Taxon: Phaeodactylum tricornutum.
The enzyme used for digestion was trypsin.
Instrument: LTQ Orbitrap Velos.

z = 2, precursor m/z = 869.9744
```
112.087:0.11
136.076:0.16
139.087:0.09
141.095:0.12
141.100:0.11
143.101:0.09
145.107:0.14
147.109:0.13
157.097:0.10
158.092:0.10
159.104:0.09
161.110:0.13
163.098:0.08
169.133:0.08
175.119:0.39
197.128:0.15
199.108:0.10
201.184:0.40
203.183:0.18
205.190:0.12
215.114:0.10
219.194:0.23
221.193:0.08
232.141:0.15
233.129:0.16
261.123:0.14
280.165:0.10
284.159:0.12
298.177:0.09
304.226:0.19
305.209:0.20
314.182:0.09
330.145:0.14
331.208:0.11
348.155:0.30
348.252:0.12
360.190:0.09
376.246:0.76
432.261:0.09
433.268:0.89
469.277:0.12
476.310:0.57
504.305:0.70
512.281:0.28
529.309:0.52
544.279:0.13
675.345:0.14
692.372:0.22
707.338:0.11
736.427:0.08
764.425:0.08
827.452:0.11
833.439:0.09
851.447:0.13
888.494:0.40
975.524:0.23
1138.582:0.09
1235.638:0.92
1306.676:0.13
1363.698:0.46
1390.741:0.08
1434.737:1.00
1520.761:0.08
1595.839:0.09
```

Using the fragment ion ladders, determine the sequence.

The uncharged mass of the precursor at m/z 869.9744 (2+) is 1737.934 Da.

The y ions, taken from the C-terminus, build up from water plus a proton (19.018):
y1 175.119: +156.101 = R
y2 232.141: +57.022 = G
y3 331.208: +99.067 = V
y4 432.261: +101.053 = T
y5 529.309: +97.048 = P
y6 692.372: +163.063 = Y
y8 888.494: +196.122 = a gap (could be P + V, in either order)
y9 975.524: +87.030 = S
y10 1138.582: +163.058 = Y
y11 1235.638: +97.056 = P
y12 1306.676: +71.038 = A
y13 1363.698: +57.022 = G
Remainder from the last y ion to MH+: 375.24 = A with the terminal +304.21

b series, read from the N-terminus, starting from a proton (1.007):
b1 376.246: +375.239 = A with the terminal +304.21
b2 433.268: +57.022 = G
b3 504.305: +71.037 = A
b5 764.425: +260.120 = a gap (could be L/I + M(+15.99), or P + Y, in either order)
b6 851.447: +87.022 = S

The steps fix [+304.2054]-AGAPYS[gap 196.122]YPTVGR, where a mass stands for residues that they leave open.

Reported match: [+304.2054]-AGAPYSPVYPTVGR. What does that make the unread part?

196.122 Da is PV, whose residues add up to 196.121.
Total: 1737.936 Da calculated, 1737.934 Da from the precursor.

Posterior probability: 99%
Peak labels: y1 = 175.119, y2 = 232.141, y3 = 331.208, y4 = 432.261, y5 = 529.309, y6 = 692.372, y8 = 888.494, y9 = 975.524, y10 = 1138.582, y11 = 1235.638, y12 = 1306.676, y13 = 1363.698, b1 = 376.246, b2 = 433.268, b3 = 504.305, b5 = 764.425, b6 = 851.447, y1-17 = 158.092, y2-17 = 215.114, y3-17 = 314.182, y5-17 = 512.281, y6-17 = 675.345, b6-18 = 833.439, b11-18 = 1390.741, a1 = 348.252, a3 = 476.310, a5 = 736.427, int. VG = 157.097, int. PV-28 = 169.133, int. PV = 197.128, int. PT = 199.108, int. PY-28 = 233.129, int. PY = 261.123, int. PTV-18 = 280.165, int. SPV = 284.159, int. PTV = 298.177, int. PYS-18 = 330.145, int. PYS = 348.155, int. PVY = 360.190, int. PYSPV = 544.279, int. PYSPVY = 707.338, imm R-17 = 112.087, imm Y = 136.076